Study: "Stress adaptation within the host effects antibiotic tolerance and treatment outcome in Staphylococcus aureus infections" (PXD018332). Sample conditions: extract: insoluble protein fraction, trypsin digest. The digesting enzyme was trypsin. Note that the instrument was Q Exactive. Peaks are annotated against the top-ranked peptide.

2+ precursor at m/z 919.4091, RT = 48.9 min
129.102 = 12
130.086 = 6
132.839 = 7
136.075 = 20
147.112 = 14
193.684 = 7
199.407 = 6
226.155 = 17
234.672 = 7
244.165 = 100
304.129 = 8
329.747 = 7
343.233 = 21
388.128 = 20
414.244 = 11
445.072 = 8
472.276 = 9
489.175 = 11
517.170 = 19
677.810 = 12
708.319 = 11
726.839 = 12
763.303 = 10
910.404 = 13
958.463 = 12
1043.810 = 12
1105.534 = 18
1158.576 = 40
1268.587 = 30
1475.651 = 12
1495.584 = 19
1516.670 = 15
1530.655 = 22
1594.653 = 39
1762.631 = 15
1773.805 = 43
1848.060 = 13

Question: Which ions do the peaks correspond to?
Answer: 147.112 (y1 +K), 244.165 (y2 +P), 343.233 (y3 +V), 472.276 (y4 +E), 958.463 (y8), 1105.534 (y9 +F), 1268.587 (y10 +Y), 708.319 (y11++ +M[+15.9949]), 1516.670 (y12 +T), 1495.584 (b12), 1594.653 (b13 +V), 129.102 (y1-H2O), 130.086 (y1-NH3), 226.155 (y2-H2O), 304.129 (b3-H2O), 1530.655 (b13-CH4SO), 910.404 (prec-H2O++), 136.075 (Imm-Y)

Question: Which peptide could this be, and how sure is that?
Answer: GTYTM[+15.9949]YFDHYAEVPK - 0.99

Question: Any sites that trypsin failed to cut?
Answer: No, none.